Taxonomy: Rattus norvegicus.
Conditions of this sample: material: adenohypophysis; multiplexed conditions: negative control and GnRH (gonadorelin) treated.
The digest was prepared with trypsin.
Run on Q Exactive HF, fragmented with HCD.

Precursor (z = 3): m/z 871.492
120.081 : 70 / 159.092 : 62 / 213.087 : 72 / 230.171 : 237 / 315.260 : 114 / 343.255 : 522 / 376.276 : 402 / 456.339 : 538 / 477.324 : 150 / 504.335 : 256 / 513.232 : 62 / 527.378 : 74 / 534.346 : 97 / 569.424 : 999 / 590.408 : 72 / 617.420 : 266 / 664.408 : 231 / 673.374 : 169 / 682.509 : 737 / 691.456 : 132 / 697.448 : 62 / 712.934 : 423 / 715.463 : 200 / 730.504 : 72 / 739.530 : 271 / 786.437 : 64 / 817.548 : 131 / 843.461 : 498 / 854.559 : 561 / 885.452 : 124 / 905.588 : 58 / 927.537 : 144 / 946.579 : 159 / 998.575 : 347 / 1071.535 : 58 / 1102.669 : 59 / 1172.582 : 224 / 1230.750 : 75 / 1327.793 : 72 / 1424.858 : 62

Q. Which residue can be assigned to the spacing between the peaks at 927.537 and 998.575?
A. The two peaks differ by 71.038; this matches alanine (A), residue mass 71.037.

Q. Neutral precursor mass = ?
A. 2611.454 Da, i.e. (m/z − 1.00728) × 3.

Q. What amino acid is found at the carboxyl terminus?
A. It is lysine (K).

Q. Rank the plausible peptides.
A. (tmt)-LAISTPDAPATQDGVESLLQK(tmt)
Confidence: fairly confident

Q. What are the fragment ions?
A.
| m/z | ion |
|---|---|
| 376.276 | y1 |
| 504.335 | y2 |
| 617.420 | y3 |
| 730.504 | y4 |
| 946.579 | y6 |
| 1102.669 | y8 |
| 843.461 | y14^2 |
| 343.255 | b1 |
| 527.378 | b3 |
| 715.463 | b5 |
| 927.537 | b7 |
| 998.575 | b8 |
| 697.448 | b5-H2O |
| 315.260 | a1 |
| 513.232 | internal-PATQD |
| 230.171 | tag ion |

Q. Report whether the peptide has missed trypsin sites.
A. No site was missed.